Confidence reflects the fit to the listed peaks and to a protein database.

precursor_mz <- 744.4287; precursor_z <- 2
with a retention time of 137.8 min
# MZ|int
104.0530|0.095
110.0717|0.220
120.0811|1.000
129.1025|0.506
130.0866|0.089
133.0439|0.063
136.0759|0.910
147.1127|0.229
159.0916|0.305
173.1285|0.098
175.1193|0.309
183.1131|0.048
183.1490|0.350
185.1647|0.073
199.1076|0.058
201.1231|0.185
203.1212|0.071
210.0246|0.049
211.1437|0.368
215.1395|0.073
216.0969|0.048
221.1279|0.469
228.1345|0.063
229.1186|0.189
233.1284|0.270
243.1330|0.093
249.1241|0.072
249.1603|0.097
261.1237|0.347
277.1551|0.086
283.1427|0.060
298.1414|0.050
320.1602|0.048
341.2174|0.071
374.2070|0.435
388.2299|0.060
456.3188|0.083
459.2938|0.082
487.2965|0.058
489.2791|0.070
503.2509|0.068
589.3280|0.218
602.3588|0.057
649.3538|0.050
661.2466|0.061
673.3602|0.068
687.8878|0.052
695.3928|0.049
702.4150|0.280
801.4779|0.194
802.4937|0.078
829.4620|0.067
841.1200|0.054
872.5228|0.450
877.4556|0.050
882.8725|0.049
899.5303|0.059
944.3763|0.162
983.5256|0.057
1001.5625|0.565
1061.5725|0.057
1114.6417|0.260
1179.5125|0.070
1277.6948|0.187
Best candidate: LPYIEAVIAETLR
Confidence: firm, 98%
Next best: none
Mods: none
Chemical formula: C69H114N16O20
Monoisotopic mass: 1486.8395 Da
Error: +2.2 ppm
Backbone bonds with an ion: 9 of 12
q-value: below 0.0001
Neutral mass: 1486.843 Da
Matched peaks:
Imm-Y: 136.0759
y(1): 175.1193
a(2): 183.1490
b(2): 211.1437
internal TL: 215.1395
internal PY-CO: 233.1284
internal IE: 243.1330
internal YI-CO: 249.1603
internal PY: 261.1237
internal YI: 277.1551
b(3): 374.2070
a(4): 459.2938
b(4): 487.2965
internal PYIE: 503.2509
y(5): 589.3280
internal PYIEAV: 673.3602
y(12)++: 687.8878
y(6): 702.4150
y(7): 801.4779
y(8): 872.5228
b(8): 899.5303
y(9): 1001.5625
y(10): 1114.6417
y(11): 1277.6948

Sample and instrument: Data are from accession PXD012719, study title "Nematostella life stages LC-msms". Sampled organism(s): Nematostella vectensis. The sample was digested using trypsin. The peptide ions were fragmented by HCD; the mass spectrometer was Q Exactive.